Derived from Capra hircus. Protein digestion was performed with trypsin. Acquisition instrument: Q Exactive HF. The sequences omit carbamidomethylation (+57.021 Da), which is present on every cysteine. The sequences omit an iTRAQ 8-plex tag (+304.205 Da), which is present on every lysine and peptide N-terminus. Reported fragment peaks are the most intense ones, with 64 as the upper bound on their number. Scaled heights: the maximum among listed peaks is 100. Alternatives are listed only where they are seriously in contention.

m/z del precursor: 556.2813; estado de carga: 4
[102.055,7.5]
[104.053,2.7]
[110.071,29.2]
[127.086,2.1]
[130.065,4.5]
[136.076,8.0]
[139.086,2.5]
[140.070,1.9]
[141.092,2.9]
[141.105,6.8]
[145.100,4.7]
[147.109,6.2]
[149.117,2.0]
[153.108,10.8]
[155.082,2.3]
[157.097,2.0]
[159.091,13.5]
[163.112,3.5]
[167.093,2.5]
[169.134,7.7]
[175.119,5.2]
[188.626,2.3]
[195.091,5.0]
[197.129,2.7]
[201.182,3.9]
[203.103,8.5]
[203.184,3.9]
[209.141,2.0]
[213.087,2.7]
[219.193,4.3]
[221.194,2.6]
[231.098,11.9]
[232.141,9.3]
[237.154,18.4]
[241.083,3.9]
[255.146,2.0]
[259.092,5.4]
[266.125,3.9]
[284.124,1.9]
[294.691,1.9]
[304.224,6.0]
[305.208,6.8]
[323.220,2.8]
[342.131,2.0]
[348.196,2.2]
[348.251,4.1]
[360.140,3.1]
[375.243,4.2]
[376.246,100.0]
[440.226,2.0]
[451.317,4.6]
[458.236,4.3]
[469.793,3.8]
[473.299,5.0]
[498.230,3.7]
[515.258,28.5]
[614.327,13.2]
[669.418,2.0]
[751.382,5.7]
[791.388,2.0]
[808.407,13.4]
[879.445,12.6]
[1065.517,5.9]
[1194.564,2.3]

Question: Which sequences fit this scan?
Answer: APPVTEEEWAGHVGPEGR
ID confidence: very high

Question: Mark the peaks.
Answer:
- 376.25: b1
- 110.07: immonium H
- 515.26: y5
- 159.09: immonium W
- 808.41: y8
- 614.33: y6
- 879.45: y9
- 231.10: int. TE
- 232.14: y2
- 203.10: int. TE-CO
- 169.13: int. PV-CO
- 102.06: immonium E
- 1065.52: y10
- 751.38: y7
- 259.09: int. EE
- 175.12: y1
- 473.30: b2
- 458.24: y4
- 348.25: a1
- 241.08: int. EE-H2O
- 266.13: int. AGH
- 498.23: y5-NH3
- 360.14: int. TEE
- 213.09: int. TE-H2O
- 197.13: int. PV
- 1194.56: y11
- 155.08: int. GP
- 127.09: int. GP-CO
- 669.42: b4
- 440.23: y9 2+
- 157.10: int. VG
- 791.39: y8-NH3
- 342.13: int. TEE-H2O
- 284.12: int. GPE

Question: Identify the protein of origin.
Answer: TBC1 domain family member 17 (TBC1D17, A0A452FEL4), residues 407 to 424 (not unique: other genes encoding it, 2).

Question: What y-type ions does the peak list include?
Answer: y1, y2, y4, y5, y6, y7, y8, y9, y10 and y11.